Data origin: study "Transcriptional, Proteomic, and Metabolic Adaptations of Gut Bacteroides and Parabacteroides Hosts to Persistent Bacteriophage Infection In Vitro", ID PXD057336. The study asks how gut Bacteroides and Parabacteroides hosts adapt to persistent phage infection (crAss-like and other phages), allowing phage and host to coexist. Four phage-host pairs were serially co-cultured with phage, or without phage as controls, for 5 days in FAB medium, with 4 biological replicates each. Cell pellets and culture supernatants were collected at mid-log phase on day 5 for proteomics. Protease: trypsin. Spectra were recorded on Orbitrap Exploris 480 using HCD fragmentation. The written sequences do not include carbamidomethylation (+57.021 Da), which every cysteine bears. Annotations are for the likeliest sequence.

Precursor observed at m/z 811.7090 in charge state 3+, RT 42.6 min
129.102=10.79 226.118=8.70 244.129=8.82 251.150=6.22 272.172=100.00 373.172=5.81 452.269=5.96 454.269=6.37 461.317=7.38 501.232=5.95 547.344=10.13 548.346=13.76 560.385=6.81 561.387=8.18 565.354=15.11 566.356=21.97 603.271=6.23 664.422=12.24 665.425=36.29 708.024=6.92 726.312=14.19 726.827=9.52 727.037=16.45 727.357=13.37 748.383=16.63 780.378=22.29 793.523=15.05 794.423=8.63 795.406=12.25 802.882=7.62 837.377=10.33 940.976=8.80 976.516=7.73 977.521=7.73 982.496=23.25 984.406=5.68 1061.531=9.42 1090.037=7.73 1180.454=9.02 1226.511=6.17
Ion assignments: 272.172 (y2 +PR); 603.271 (y5 +SED); 837.377 (y7 +SF); 984.406 (y8 +M(ox)); 1226.511 (y10 +NQ); 726.312 (y12(2+) +PQ); 244.129 (b3 +SGV); 373.172 (b4 +E); 501.232 (b5 +Q); 982.496 (b9); 226.118 (b3-18); 1061.531 (b10-18)
Matches:
- SGVEQKPQQPQNQM(ox)SFSEDPR 0.90
Elemental formula: C100H157N31O38S | Monoisotopic mass: 2432.1027 Da | Bond coverage: 9 of 20 | Precursor neutral mass: 2432.105 Da | Residues the ladder does not order: S1-V3, K6-Q9, P10-Q11, N12-Q13, S15-F16, S17-D19, P20-R21